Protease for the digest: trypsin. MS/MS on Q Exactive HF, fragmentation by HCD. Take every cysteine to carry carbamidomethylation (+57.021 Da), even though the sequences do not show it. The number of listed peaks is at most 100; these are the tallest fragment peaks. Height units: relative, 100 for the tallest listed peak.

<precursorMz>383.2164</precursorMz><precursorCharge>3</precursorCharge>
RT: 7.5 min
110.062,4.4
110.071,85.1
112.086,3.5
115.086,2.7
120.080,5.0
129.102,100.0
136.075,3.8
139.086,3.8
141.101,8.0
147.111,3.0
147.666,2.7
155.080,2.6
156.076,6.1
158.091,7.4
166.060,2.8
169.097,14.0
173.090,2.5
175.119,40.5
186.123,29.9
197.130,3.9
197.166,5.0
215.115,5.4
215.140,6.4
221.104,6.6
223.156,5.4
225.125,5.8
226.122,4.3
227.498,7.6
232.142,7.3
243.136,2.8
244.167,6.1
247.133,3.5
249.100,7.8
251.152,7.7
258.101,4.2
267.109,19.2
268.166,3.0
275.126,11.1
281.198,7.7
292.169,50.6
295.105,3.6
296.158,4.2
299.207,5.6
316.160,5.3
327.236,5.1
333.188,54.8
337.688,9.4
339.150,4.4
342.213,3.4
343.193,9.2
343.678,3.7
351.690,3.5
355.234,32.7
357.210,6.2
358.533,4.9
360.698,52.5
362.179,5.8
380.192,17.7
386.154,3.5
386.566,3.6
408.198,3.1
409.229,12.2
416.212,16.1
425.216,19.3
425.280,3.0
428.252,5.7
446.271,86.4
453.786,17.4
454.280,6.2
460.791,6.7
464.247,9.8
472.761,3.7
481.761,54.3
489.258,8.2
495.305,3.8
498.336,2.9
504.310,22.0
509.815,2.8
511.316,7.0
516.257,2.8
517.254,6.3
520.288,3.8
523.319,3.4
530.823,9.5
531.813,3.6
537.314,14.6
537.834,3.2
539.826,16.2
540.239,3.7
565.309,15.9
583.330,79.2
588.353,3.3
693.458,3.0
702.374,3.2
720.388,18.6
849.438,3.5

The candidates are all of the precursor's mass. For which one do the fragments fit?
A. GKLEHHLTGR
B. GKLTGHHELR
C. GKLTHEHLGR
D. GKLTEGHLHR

(A)

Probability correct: 99%
Assignments: y1 = 175.119; y2 = 232.142; y3 = 333.188; y4 = 446.271; y5 = 583.330; y5²⁺ = 292.169; y6 = 720.388; y6²⁺ = 360.698; y7 = 849.438; y7²⁺ = 425.216; y8²⁺ = 481.761; b2 = 186.123; b3 = 299.207; b4 = 428.252; b5 = 565.309; b6 = 702.374; b6²⁺ = 351.690; y1-NH3 = 158.091; y2-NH3 = 215.115; y3-NH3 = 316.160; y7-H2O²⁺ = 416.212; y8-H2O²⁺ = 472.761; b2-NH3 = 169.097; b3-H2O = 281.198; b3-H2O²⁺ = 141.101; a5 = 537.314; internal-LT-H2O = 197.130; internal-LT = 215.140; internal-HL-CO = 223.156; internal-LE-H2O = 225.125; internal-LE = 243.136; internal-EH-H2O = 249.100; internal-HL = 251.152; internal-EH = 267.109; internal-HH = 275.126; internal-LEH-H2O = 362.179; internal-LEH = 380.192; internal-HHLT = 489.258; internal-LEHH = 517.254; imm H = 110.071; imm R-NH3 = 112.086